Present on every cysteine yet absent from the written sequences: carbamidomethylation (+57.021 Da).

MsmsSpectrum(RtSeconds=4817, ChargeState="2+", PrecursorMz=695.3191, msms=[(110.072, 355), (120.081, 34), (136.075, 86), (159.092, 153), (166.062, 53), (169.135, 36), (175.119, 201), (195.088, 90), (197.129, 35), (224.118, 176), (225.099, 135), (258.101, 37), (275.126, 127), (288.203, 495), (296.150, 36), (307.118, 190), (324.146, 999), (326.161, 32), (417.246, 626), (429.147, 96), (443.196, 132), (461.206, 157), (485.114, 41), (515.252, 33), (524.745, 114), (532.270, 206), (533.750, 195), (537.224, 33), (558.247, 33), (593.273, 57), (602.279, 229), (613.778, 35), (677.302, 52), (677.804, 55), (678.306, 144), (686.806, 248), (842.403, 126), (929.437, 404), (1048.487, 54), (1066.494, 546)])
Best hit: WHHSFYN[Deamidated]ELR (confidence 99%)
PTMs: deamidation on N7
Calculated mass: 1388.6262 Da
Error: -1.8 ppm
Backbone bonds with an ion: 8 of 9
Measured neutral mass: 1388.624 Da
Residues the ladder does not order: F5-Y6
Identified fragments: 110.072 is imm(H), 120.081 is imm(F), 136.075 is imm(Y), 159.092 is imm(W), 175.119 is y1, 225.099 is internal-HS, 275.126 is internal-HH, 288.203 is y2, 296.150 is a2, 324.146 is b2, 417.246 is y3, 443.196 is b3-H2O, 461.206 is b3, 524.745 is y8-H2O++, 532.270 is y4, 533.750 is y8++, 593.273 is y9-H2O++, 602.279 is y9++, 678.306 is y5-NH3, 686.806 is prec-NH3++, 842.403 is y6, 929.437 is y7, 1048.487 is y8-H2O, 1066.494 is y8

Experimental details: Organism of origin: Homo sapiens. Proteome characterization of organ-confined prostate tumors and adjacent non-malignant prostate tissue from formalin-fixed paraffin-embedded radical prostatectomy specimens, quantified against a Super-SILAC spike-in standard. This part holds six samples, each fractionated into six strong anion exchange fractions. How were the ions fragmented? By HCD.